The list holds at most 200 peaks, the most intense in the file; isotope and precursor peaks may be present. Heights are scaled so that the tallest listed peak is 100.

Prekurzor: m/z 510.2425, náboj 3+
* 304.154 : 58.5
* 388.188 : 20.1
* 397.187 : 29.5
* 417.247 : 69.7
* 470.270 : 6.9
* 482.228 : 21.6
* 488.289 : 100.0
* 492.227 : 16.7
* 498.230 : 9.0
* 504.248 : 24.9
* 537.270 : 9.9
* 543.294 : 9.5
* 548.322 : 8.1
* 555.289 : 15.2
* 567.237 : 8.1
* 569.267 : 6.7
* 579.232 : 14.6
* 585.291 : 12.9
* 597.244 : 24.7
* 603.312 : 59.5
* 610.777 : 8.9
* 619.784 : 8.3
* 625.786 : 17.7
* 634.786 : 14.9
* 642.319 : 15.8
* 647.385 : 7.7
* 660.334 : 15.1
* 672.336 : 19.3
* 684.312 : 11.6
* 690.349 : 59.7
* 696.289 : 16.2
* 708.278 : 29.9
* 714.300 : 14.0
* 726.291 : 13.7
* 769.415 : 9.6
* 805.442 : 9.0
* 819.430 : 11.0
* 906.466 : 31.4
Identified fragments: y3 (417.247), y4 (488.289), y5 (603.312), y6 (690.349), b4 (482.228), b5 (597.244), b6 (726.291), y4-H2O (470.270), y5-H2O (585.291), y6-H2O (672.336), b5-H2O (579.232), b6-H2O (708.278), prec-H2O 3+ (504.248)
Best match: EISKDEISDALER and an aluminium ion in place of three protons (+23.958 Da), position not fixed by the fragments
Estimated confidence: high
Could also be: n/a

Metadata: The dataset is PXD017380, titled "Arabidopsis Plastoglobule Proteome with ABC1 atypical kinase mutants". The sample under study is from Arabidopsis thaliana. The sample: strain: Col-0; time: 2.5 weeks growth; medium: soil, 16 hour photoperiod. The enzyme used for digestion was trypsin. Instrument for these spectra: Q Exactive.